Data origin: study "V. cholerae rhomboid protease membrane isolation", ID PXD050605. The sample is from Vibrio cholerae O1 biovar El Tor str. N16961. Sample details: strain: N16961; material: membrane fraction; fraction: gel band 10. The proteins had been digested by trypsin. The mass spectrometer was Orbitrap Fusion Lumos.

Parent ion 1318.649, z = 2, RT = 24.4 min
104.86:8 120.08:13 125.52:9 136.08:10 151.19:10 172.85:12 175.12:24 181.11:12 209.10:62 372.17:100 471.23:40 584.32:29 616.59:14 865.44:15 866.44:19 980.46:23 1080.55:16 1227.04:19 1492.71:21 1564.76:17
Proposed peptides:
#1 AHYVLM(+15.99)NVEADQAVVDELETAFR (prob. 90%)
Modifications: oxidation on M6
Formula: C115H178N30O39S
Explained intensity: 77%
Bond coverage: 8 of 22
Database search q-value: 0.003
Species: Vibrio cholerae
Observed mass: 2635.283 Da
Matched peaks: 120.08 is immonium F, 136.08 is immonium Y, 175.12 is y1, 181.11 is a2, 209.10 is b2, 372.17 is b3, 471.23 is b4, 584.32 is b5, 865.44 is y7, 980.46 is y8, 1080.55 is b10-CH4SO, 1492.71 is y13